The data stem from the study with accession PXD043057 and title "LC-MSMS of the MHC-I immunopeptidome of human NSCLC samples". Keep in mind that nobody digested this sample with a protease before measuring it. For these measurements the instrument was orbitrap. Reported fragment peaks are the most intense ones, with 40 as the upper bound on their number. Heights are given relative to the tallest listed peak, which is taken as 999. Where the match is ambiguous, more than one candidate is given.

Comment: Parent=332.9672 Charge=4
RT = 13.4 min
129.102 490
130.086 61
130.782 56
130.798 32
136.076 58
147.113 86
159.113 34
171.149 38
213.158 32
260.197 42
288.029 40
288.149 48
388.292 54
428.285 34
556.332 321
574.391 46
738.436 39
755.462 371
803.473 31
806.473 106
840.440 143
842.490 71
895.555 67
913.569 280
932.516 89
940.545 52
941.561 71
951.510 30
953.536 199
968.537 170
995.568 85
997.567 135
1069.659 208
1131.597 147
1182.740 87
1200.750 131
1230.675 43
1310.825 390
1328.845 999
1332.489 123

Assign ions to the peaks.
y(1)+ 147.113 | y(2)+ 260.197 | y(3)+ 388.292 | y(5)+ 574.391 | b(4)+ 556.332 | b(6)+ 755.462 | b(7)+ 842.490 | b(8)+ 941.561 | b(9)+ 1069.659 | b(10)+ 1182.740 | y(1)-H2O+ 129.102 | y(1)-NH3+ 130.086 | b(6)-NH3+ 738.436 | a(8)+ 913.569 | parent+ 1328.845 | internal-SVKI 428.285

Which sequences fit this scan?
RRKDAKSVKIK, probability 99%